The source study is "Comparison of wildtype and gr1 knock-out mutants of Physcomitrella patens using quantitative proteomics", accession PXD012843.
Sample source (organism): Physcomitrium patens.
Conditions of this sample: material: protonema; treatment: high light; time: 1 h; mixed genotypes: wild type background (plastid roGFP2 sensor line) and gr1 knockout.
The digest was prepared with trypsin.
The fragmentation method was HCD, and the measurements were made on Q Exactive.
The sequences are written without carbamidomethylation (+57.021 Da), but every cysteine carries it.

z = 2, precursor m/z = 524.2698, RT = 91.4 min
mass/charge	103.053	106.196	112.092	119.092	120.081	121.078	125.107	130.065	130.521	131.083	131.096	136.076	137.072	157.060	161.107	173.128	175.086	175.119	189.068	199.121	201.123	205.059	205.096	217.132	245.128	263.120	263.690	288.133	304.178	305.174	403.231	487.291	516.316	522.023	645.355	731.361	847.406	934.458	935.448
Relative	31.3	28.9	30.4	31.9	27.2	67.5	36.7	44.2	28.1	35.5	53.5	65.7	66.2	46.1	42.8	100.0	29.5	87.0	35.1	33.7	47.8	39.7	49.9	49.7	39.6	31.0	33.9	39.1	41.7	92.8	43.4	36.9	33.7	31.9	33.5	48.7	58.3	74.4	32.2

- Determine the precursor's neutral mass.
  The value is 1046.525 Da, the product of (m/z − 1.00728) and 2.

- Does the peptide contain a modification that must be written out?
  None.

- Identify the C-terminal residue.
  R, arginine.

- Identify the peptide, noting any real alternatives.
  LSDSEILDR [99%]

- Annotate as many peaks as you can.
  y1 175.119; y3 403.231; y4 516.316; y5 645.355; y7 847.406; y8 934.458; b2 201.123; a2 173.128